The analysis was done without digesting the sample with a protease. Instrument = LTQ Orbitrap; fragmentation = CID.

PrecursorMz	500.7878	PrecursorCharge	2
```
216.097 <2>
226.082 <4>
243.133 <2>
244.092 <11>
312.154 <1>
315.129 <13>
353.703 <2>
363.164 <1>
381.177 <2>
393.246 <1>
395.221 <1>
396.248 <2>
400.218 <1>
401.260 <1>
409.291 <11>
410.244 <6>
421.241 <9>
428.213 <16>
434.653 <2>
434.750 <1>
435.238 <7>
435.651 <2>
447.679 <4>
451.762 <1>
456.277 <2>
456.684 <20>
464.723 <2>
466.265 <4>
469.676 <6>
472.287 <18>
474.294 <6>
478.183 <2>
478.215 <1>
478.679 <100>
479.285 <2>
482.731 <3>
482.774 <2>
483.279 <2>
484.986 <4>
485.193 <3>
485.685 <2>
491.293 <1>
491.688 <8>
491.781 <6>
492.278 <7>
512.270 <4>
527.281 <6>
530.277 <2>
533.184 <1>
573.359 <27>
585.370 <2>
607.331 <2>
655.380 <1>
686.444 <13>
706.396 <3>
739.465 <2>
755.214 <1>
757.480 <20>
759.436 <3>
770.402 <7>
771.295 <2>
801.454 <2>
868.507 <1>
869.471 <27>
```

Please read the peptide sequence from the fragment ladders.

In neutral form, the 2+ precursor at m/z 500.7878 has a mass of 999.561 Da.

y-ion ladder, read starting at the C-terminus, from H2O plus a proton (19.018):
y(n) 474.294: +455.276 = residues left unassigned
y(n) 573.359: +99.065 = V
y(n) 686.444: +113.085 = L/I
y(n) 757.480: +71.036 = A
Taking the last y ion from MH+ leaves 243.09 = maybe D + Q, or E + N, or G + W; order not shown

b series | from N-terminus | start H+ (1.007):
b2 244.092: +243.085 = maybe D + Q, or E + N, or G + W; order not shown
b3 315.129: +71.037 = A
b4 428.213: +113.084 = L/I
b5 527.281: +99.068 = V
b6 655.380: +128.099 = K
b7 770.402: +115.022 = D
b8 869.471: +99.069 = V
The whole peptide (MH+ - H2O) lies 113.09 above the last b ion, matching L/I

What the steps support is [243.085]ALVKDVL; they leave the rest open. Leu and Ile weigh the same, so both are written L.

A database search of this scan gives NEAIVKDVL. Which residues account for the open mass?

The gap of 243.085 is NE, calculated 243.086.
Whole peptide: calculated 999.560 Da, measured 999.561.

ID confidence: high
Peak identities: 216.097: a2, 226.082: b2-H2O, 244.092: b2, 315.129: b3, 400.218: a4, 428.213: b4, 435.238: b8^2, 456.277: y4-H2O, 474.294: y4, 491.781: prec-H2O^2, 492.278: prec-NH3^2, 527.281: b5, 573.359: y5, 655.380: b6, 686.444: y6, 739.465: y7-H2O, 757.480: y7, 770.402: b7, 868.507: y8-H2O, 869.471: b8